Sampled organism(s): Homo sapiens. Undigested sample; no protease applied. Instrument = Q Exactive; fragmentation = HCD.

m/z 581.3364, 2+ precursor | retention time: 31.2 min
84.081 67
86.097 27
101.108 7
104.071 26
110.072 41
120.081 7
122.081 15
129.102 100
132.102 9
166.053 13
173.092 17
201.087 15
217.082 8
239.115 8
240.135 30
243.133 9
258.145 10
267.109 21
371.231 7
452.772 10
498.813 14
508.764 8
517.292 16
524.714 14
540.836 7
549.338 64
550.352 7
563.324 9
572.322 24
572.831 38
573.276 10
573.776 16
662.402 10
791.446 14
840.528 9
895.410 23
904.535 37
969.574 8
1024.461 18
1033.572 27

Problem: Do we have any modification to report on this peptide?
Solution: Yes. Modification(s): oxidation on M9.

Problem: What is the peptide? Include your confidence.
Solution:
1. KELEVRKLM[+15.9949] (confidence 0.99)

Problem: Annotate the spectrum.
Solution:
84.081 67 imm K-NH3
86.097 27 imm L/I
101.108 7 a(1)
104.071 26 unknown
110.072 41 unknown
120.081 7 unknown
122.081 15 unknown
129.102 100 unknown
132.102 9 unknown
166.053 13 y(1)
173.092 17 unknown
201.087 15 unknown
217.082 8 unknown
239.115 8 unknown
240.135 30 b(2)-H2O
243.133 9 unknown
258.145 10 b(2)
267.109 21 unknown
371.231 7 b(3)
452.772 10 y(7)++
498.813 14 b(8)++
508.764 8 unknown
517.292 16 y(8)++
524.714 14 unknown
540.836 7 unknown
549.338 64 p-CH4SO++
550.352 7 unknown
563.324 9 y(4)
572.322 24 p-H2O++
572.831 38 p-NH3++
573.276 10 unknown
573.776 16 unknown
662.402 10 y(5)
791.446 14 y(6)
840.528 9 y(7)-CH4SO
895.410 23 unknown
904.535 37 y(7)
969.574 8 y(8)-CH4SO
1024.461 18 unknown
1033.572 27 y(8)

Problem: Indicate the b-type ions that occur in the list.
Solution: b2, b3 and b8.

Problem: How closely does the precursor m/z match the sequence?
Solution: Calculation gives m/z 581.3366, hence an error of -0.4 ppm.

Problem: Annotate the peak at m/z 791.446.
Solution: The peak at m/z 791.446 is assigned to y(6), which represents the last 6 residues (EVRKLM), charge 1+.